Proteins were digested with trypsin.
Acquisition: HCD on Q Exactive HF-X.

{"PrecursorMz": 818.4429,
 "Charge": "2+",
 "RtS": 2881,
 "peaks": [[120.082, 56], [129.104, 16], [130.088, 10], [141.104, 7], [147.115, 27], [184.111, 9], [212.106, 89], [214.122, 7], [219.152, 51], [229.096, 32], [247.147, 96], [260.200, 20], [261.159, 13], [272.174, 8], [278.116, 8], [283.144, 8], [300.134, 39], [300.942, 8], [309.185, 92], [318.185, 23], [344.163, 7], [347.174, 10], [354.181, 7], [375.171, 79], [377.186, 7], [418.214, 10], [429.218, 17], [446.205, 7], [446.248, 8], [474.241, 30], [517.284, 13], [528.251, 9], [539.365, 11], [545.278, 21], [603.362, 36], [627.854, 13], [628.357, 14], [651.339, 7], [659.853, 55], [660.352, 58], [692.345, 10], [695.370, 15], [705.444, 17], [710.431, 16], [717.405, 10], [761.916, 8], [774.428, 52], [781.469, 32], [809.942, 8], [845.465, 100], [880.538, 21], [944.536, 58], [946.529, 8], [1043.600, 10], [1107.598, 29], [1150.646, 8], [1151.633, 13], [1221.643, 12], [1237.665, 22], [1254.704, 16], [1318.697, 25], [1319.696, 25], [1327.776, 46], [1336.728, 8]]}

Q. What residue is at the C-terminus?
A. K, lysine.

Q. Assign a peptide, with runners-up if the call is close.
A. VFAPNYVAGNPM(ox)VLK [almost certain, 99%]

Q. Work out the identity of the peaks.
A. 120.082: immonium F; 129.104: y1-H2O; 130.088: y1-NH3; 147.115: y1; 184.111: int. PN-CO; 212.106: int. PN; 219.152: a2; 247.147: b2; 260.200: y2; 278.116: int. NY; 283.144: int. APN; 318.185: b3; 375.171: int. PNY; 377.186: int. NYV; 474.241: int. PNYV; 539.365: y5-CH4SO; 545.278: int. PNYVA; 603.362: y5; 627.854: y12-CH4SO^2; 628.357: y12-CH4SO^2 isotope; 651.339: y12-NH3^2; 659.853: y12^2; 660.352: y12^2 isotope; 692.345: b6; 695.370: y13^2; 710.431: y7-CH4SO; 717.405: y6; 774.428: y7; 781.469: y8-CH4SO; 845.465: y8; 880.538: y9-CH4SO; 944.536: y9; 1043.600: y10-CH4SO; 1107.598: y10; 1221.643: y11; 1254.704: y12-CH4SO; 1318.697: y12; 1319.696: y12 isotope

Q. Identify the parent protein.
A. NAD-dependent succinate-semialdehyde dehydrogenase (KII88_02970, A0AB35FXT2, Leuconostoc gelidum), residues 140 to 154 (not unique: other genes encoding it, 2).

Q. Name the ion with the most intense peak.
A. You are looking at y8 at m/z 845.465, which corresponds to the last 8 residues (AGNPMVLK), charge 1+.